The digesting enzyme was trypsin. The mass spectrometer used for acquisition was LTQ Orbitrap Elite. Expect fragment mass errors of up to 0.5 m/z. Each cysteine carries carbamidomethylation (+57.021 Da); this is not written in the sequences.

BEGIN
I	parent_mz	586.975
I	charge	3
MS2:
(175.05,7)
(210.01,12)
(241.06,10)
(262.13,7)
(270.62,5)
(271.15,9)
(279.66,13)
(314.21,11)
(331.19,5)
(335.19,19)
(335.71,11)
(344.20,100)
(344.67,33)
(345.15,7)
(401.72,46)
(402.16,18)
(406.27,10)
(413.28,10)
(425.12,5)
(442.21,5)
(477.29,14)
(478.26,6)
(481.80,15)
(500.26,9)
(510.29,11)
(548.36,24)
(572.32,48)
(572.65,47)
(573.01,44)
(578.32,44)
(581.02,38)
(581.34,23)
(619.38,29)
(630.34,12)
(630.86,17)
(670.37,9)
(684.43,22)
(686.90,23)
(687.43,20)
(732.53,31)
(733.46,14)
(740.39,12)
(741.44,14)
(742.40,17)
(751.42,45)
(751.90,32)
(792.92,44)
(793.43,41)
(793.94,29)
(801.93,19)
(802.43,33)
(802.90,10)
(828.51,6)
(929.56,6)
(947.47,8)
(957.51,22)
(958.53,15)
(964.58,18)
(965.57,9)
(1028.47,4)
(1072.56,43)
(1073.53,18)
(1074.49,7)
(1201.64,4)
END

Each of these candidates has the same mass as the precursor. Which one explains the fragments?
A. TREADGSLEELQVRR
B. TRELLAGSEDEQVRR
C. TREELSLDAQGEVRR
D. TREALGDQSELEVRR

Candidate B, TRELLAGSEDEQVRR. The counts of b and y ions that match are 10 for A, 18 for B, 6 for C and 9 for D.

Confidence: 99%
Annotated peaks:
y1 175.05
b2-17 241.06
y4^2 279.66
y2-17 314.21
y2 331.19
y5^2 344.20
y6^2 401.72
y3-17 413.28
b4 500.26
prec-18^3 581.02
y11^2 630.34
y5-17 670.37
b6 684.43
y12^2 686.90
y5 687.43
b7 741.44
y13-18^2 742.40
y13^2 751.42
b14^2 792.92
y6 802.43
b8 828.51
a9 929.56
b9 957.51
b9+i 958.53
b10 1072.56
b10+i 1073.53
b11 1201.64